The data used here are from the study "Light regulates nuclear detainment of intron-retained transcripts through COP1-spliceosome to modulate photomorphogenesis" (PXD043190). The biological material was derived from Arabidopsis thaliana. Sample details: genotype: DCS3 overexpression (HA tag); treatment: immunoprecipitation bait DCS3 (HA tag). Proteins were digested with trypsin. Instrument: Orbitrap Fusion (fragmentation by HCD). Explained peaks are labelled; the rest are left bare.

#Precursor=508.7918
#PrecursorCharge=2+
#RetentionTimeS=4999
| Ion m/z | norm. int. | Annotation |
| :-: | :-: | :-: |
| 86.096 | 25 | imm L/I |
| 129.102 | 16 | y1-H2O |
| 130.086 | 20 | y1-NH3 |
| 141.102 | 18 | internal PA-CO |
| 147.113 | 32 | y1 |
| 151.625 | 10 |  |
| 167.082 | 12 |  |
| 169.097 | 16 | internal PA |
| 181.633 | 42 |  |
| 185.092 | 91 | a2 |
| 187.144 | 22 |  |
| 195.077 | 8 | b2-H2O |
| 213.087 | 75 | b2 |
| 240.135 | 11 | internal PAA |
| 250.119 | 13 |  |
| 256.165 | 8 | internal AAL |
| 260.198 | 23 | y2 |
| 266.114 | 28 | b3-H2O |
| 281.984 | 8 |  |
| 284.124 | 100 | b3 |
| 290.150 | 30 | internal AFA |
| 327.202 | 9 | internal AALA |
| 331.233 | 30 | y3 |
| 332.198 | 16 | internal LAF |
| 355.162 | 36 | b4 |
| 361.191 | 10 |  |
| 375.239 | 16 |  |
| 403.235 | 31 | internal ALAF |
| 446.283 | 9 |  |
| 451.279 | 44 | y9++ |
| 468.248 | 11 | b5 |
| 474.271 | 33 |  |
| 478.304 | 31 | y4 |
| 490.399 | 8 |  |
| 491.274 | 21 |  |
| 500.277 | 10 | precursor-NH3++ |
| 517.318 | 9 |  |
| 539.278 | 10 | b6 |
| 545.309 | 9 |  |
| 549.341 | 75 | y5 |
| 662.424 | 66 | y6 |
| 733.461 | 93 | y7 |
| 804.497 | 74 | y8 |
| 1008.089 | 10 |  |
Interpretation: DPAALAFAIK, confident, 99%
Chemical formula: C48H77N11O13; Calculated monoisotopic mass: 1015.5702 Da; Explained intensity: 82%; Bonds covered: 9 of 9; Residues whose order the peaks leave open: none